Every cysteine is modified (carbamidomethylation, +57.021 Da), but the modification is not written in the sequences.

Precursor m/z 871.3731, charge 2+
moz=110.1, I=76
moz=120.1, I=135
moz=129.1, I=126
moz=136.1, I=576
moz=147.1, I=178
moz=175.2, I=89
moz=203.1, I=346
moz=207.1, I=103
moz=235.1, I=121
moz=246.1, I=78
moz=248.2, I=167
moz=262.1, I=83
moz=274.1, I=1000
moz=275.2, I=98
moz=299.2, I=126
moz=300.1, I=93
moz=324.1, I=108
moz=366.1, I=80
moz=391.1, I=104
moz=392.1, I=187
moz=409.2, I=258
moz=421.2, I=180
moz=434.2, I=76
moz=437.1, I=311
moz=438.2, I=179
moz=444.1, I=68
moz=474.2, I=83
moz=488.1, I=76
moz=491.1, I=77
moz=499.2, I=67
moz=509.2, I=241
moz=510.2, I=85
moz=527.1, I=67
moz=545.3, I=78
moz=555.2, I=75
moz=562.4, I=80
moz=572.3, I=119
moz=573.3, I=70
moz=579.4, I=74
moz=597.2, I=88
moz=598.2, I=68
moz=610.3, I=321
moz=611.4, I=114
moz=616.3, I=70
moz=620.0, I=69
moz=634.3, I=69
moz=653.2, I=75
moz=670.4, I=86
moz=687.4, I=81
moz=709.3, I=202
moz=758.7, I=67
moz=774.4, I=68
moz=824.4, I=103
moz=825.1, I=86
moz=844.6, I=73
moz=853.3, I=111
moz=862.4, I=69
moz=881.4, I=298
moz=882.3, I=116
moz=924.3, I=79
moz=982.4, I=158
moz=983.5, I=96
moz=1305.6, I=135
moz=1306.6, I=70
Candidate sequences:
- SDAYYCTGDVTAW(kyn)TK (prob. 90%)
Precursor mass error: +0.9 ppm
Share of listed intensity explained: 63%
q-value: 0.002
Precursor neutral mass: 1740.732 Da
Order not fixed by the main ion series: S1-D2, Y5-C6
Explained peaks: 147.1 y1; 248.2 y2; 438.2 y3; 509.2 y4; 610.3 y5; 709.3 y6; 824.4 y7; 881.4 y8; 982.4 y9; 1305.6 y11; 653.2 y11 2+; 203.1 b2; 274.1 b3; 437.1 b4; 129.1 y1-H2O; 421.2 y3-NH3; 491.1 y4-H2O; 175.2 a2; 246.1 a3; 409.2 a4; 862.4 parent-H2O 2+; 136.1 imm. Y; 510.2 y4 isotope; 611.4 y5 isotope; 882.3 y8 isotope; 983.5 y9 isotope; 1306.6 y11 isotope

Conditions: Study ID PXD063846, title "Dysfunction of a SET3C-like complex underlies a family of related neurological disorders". The sample material stems from Mus musculus. Protein cleavage by trypsin. Fragmentation was carried out by HCD. Expect fragment mass errors of up to 0.5 m/z.